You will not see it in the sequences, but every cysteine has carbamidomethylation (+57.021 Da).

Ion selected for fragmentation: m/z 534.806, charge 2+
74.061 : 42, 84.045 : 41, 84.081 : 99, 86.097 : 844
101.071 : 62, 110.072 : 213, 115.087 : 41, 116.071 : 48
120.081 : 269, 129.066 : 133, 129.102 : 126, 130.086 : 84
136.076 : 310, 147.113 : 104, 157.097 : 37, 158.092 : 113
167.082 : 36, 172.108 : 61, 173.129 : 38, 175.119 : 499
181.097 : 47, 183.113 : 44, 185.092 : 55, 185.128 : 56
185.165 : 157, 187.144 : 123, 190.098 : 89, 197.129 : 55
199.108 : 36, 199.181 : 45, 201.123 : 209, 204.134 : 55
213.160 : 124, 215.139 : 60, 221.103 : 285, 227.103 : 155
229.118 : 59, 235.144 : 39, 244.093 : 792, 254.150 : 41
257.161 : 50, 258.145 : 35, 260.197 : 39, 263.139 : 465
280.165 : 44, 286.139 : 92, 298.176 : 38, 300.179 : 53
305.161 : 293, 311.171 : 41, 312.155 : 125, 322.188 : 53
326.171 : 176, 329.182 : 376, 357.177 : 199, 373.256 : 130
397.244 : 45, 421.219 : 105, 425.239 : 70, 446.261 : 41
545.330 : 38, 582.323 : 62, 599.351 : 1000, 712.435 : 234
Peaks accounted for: 175.12 (y(1)+ +R); 373.26 (y(3)+ +VV); 599.35 (y(5)+ +PE); 300.18 (y(5)++); 712.44 (y(6)+ +I); 129.07 (b(2)+ +AG); 244.09 (b(3)+ +D); 357.18 (b(4)+ +I); 158.09 (y(1)-NH3+); 257.16 (y(2)-NH3+); 582.32 (y(5)-NH3+); 101.07 (a(2)+); 329.18 (a(4)+); 199.11 (int(PE-CO)); 201.12 (int(DI-CO)); 227.10 (int(PE)); 229.12 (int(DI)); 286.14 (int(GDI)); 326.17 (int(PEV)); 425.24 (int(PEVV)); 84.05 (imm E-H2O); 86.10 (imm L/I)
First choice: AGDIIPEVVR [almost certain]
Chemical formula: C47H81N13O15 | Monoisotopic mass: 1067.5975 Da | Explained intensity: 56% | Cleavages seen: 6 of 9 | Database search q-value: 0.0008 | Neutral mass: 1067.597 Da

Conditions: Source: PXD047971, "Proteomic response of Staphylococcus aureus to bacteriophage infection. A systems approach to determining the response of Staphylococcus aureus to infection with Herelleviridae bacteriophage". The sample under study is from Staphylococcus aureus. Recorded for this sample: strain: SA191REV (sequence type 239); material: cells; medium: LB. enzyme=trypsin. Instrument used: Q Exactive HF.